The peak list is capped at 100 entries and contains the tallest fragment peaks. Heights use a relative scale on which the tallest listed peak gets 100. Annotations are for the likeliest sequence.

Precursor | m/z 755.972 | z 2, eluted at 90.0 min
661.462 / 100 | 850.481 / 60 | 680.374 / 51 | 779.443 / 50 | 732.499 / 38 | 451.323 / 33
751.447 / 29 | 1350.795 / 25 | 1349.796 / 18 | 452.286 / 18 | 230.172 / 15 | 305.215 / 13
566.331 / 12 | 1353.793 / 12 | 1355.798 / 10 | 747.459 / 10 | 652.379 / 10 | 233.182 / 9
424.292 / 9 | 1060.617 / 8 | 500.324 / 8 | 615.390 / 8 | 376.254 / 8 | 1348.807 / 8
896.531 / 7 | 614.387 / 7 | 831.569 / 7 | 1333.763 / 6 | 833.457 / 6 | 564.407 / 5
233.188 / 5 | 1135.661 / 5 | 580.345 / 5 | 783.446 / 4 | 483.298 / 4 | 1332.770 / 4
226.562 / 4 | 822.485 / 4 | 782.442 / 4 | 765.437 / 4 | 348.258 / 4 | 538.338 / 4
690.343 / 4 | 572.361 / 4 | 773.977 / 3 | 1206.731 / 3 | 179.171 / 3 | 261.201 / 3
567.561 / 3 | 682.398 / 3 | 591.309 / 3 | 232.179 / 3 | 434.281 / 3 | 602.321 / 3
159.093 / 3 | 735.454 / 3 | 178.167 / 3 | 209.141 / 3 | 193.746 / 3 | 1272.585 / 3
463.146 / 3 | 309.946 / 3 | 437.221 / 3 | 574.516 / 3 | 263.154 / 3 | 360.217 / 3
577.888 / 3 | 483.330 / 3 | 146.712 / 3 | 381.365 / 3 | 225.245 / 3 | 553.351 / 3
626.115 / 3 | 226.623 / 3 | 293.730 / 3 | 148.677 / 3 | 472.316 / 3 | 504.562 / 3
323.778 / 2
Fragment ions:
whole tag	305.22
a1	424.29
y1	451.32
b1	452.29
a2	538.34
y2	564.41
b2	566.33
a3	652.38
y3	661.46
b3	680.37
y4	732.50
parent-NH3(2+)	747.46
a4	751.45
b4	779.44
a5	822.49
y5	831.57
b5-NH3	833.46
b5	850.48
b7	1060.62
Peptide candidates:
#1 (tmtpro)-FNNVAPLK(tmtpro) - near certain
Formula: C58[13C]14H117N13[15N]4O17
Matched intensity: 61%
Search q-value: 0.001

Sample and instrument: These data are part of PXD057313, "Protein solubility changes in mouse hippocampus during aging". Sample organism: Mus musculus. The study examines how protein solubility changes in the mouse hippocampus during aging, profiling soluble and insoluble protein fractions. Samples from different ages and fractions were labelled with 18-plex TMT, pooled, and fractionated by basic pH reverse phase chromatography, so each run holds all conditions. Recorded for this sample: run type: fraction series; material: hippocampus; fraction: 20. The protein sample was treated with trypsin for digestion. The instrument was Orbitrap Exploris 480, and the fragmentation method was HCD.